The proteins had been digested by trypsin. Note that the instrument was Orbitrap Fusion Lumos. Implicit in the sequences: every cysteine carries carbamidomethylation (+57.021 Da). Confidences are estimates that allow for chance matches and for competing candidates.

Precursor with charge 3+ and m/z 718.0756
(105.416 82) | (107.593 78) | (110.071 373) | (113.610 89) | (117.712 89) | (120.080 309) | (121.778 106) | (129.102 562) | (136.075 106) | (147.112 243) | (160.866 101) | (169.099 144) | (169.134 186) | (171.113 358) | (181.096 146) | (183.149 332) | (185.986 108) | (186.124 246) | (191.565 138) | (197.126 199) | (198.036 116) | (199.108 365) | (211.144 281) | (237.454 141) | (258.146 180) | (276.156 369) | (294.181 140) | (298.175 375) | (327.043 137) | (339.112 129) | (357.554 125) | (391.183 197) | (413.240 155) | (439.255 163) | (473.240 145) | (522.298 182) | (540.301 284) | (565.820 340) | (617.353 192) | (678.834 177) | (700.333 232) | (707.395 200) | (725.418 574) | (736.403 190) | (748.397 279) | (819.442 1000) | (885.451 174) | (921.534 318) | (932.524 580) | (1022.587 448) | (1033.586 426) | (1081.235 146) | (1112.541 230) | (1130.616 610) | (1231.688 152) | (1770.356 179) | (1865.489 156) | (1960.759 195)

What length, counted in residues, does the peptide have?
Residues: 20.

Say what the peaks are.
y1 (147.112), y2 (276.156), y3 (391.183), y5 (617.353), y7 (819.442), y8 (932.524), y9 (1033.586), y10 (1130.616), y10++ (565.820), y11 (1231.688), b2 (186.124), b7 (725.418), b9 (921.534), b10 (1022.587), y1-H2O (129.102), y2-H2O (258.146), b2-NH3 (169.099), b7-H2O (707.395), internal PV-CO (169.134), internal TP-CO (171.113), internal TP-H2O (181.096), internal PI-CO (183.149), internal PV (197.126), internal TP (199.108), internal PI (211.144), internal TPV (298.175), internal TPTI (413.240), internal PIVE (439.255), internal PIVET (540.301)

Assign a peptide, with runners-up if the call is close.
  GKPIVETPVTPTITTLLDEK, 99%